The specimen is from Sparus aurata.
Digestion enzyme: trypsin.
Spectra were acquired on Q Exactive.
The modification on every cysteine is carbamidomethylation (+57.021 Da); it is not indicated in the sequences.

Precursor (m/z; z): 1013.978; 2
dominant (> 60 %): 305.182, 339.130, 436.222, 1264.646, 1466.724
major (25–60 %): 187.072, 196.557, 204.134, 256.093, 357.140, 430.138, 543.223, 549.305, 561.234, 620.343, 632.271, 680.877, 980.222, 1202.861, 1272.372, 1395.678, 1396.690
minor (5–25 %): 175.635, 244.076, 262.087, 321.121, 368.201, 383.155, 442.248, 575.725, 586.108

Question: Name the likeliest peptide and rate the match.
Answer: ADCTIAMSDTDLLALMTGK, probability 99%

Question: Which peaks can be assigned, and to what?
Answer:
b2: 187.072
y2: 204.134
internal CT-18: 244.076
internal CT: 262.087
y3: 305.182
b4-18: 430.138
y4: 436.222
b5-18: 543.223
y5: 549.305
b5: 561.234
y6: 620.343
b6: 632.271
y12: 1264.646
y13: 1395.678
y13 iso1: 1396.690
y14: 1466.724

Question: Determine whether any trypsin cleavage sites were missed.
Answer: Missed sites: 0.

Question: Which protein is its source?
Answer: Podocan (PODN, A0A671UXV2), residues 74 to 92.